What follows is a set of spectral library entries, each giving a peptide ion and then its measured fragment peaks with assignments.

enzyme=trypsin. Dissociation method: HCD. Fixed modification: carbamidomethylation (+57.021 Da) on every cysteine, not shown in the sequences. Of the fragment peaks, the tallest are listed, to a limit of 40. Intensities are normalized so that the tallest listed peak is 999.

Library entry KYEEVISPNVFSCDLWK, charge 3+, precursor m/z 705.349
159.092 218 immonium W
185.093 212
187.145 519
192.102 346
199.181 180
201.124 468
212.103 652
215.140 217
227.176 200
229.120 381
235.108 198
237.123 502
261.158 244
333.193 380 y2
443.263 245
521.312 181
547.302 224
574.294 559
621.332 208
649.323 522 b5
676.343 314
707.388 338
721.338 343 y5
735.376 227
736.367 291
762.401 451 b6
775.420 175
808.366 816 y6
826.400 203
831.429 257 b7-H2O
832.436 753
849.436 618 b7
946.520 294
951.017 184
955.436 999 y7
1050.540 295
1054.509 323 y8
1060.531 628 b9
1069.493 177
1147.574 652
P(correct): 0.99

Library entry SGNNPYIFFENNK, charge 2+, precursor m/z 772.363
157.061 179
173.128 142
175.120 118
184.072 119
200.140 121
201.123 146
229.093 182 internal NN
233.130 246 internal PY-CO
258.123 124
259.105 254 b3
261.124 317 internal PY
261.157 216 y2
269.088 150
311.100 244
328.125 348
339.094 113
356.119 354 b4-NH3
369.178 157
373.147 244 b4
374.208 163 internal PYI
375.207 251
387.205 126
436.151 132
453.175 225 b5-NH3
504.240 241 y4
516.242 165
571.219 179
599.213 118
616.244 152 b6-NH3
627.328 112
634.280 118 y5-NH3
651.312 449 y5
754.383 342
755.384 351
756.398 129
798.380 999 y6
911.453 409 y7
1074.527 293 y8
1119.438 141
1171.579 752 y9
P(correct): 0.99

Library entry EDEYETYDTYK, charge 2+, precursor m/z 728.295
160.390 207
161.092 299
175.119 537
203.121 218
217.082 263 a2
227.065 364 b2-H2O
230.151 303
237.552 182
245.076 214 b2
301.269 214
302.117 445
356.108 246 b3-H2O
403.687 197
411.225 304 y3
470.262 236
526.259 260 y4
599.317 414
600.323 999
620.343 217
689.322 295 y5
711.356 225
713.276 235
790.370 475 y6
805.352 969
843.396 626
919.405 450 y7
933.434 290
1063.529 254
1080.986 242
1082.483 415 y8
1133.522 376
P(correct): 0.99